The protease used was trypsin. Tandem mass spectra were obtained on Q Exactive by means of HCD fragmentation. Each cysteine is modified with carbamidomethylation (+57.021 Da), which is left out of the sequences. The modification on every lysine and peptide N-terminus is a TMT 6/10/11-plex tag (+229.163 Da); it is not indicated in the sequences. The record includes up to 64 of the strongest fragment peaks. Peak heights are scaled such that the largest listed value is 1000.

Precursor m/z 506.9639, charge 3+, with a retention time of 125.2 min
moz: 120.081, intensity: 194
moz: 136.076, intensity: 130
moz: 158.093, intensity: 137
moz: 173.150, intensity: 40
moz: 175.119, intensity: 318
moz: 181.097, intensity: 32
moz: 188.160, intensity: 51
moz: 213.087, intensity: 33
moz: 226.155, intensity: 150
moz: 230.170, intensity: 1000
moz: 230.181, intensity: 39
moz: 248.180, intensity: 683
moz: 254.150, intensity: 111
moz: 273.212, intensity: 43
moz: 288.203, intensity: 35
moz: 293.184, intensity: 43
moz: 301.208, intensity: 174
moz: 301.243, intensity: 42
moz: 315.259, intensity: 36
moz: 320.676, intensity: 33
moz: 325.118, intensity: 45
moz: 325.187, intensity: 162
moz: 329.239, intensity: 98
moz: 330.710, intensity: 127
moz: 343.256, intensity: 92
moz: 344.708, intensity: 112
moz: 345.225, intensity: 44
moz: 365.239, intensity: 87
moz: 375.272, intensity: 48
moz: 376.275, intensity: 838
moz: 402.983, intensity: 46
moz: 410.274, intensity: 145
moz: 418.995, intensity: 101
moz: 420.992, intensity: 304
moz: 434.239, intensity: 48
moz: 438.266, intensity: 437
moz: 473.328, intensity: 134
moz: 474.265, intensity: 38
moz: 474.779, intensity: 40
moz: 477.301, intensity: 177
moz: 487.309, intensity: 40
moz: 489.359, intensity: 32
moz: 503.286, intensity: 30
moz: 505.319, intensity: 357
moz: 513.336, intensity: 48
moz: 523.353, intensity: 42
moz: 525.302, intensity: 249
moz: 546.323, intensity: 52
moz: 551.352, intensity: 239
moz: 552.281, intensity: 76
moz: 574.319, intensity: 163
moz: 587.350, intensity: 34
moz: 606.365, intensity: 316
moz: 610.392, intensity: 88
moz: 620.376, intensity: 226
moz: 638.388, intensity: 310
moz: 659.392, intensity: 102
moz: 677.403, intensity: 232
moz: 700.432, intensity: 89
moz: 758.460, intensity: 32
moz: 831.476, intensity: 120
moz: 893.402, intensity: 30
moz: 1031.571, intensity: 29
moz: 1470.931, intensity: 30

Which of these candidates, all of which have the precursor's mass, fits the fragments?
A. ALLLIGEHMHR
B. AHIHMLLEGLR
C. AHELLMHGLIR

Answer: B

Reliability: 0.99
Interpreted peaks: 230.170 = tag ion; 438.266 = b2; 175.119 = y1; 551.352 = b3; 301.208 = b1; 410.274 = a2; 158.093 = y1-NH3; 831.476 = y7; 344.708 = b4++; 700.432 = y6; 345.225 = y3; 273.212 = a1; 523.353 = a3; 474.265 = y4; 288.203 = y2; 587.350 = y5